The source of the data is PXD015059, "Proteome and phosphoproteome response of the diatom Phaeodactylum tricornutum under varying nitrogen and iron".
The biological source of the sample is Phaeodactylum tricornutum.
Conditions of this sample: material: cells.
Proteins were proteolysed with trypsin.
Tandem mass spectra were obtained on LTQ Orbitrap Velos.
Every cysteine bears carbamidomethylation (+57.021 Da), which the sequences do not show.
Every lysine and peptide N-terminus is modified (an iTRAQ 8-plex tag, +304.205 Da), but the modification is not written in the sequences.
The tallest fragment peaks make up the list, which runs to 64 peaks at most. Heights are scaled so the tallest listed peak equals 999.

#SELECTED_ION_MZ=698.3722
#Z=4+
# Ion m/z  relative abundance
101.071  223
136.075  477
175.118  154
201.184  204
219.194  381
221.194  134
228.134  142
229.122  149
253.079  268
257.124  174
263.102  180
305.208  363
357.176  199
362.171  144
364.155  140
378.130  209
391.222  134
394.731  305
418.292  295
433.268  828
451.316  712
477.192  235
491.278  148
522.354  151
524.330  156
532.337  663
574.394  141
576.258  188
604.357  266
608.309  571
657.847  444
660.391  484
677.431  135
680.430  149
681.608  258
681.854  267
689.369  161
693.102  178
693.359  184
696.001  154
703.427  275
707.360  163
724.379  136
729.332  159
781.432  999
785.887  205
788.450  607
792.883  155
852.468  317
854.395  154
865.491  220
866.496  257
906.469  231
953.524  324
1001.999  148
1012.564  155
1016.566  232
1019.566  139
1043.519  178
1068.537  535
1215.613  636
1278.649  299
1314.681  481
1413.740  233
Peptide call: QVQQLDFDVVVFDTAPTGHTLR, 99%
Elemental formula: C118[13C]7H196N33[15N]O38 | Monoisotopic mass: 2789.4655 Da | Precursor error: -2.1 ppm | Share of listed intensity explained: 52% | Bond coverage: 14 of 21 | Protein's organism: Phaeodactylum tricornutum | Neutral mass: 2789.460 Da | Stretches of unproven order: L5-D6, F7-D8, P16-L21
Identified fragments:
- y(7), 781.432
- b(1), 433.268
- b(2), 532.337
- y(11), 1215.613
- b(4), 788.450
- y(11)^2, 608.309
- y(10), 1068.537
- b(3), 660.391
- y(12), 1314.681
- y(12)^2, 657.847
- y(9), 953.524
- y(8), 852.468
- b(8), 1278.649
- y(13), 1413.740
- b(6), 1016.566
- imm(Q), 101.071
- int. DFD, 378.130
- int. QLD, 357.176
- int. DF, 263.102
- int. QQ, 257.124
- y(1), 175.118
- y(18)^2, 1001.999
- int. FDV, 362.171
- int. VQ, 228.134
- y(7)^2, 391.222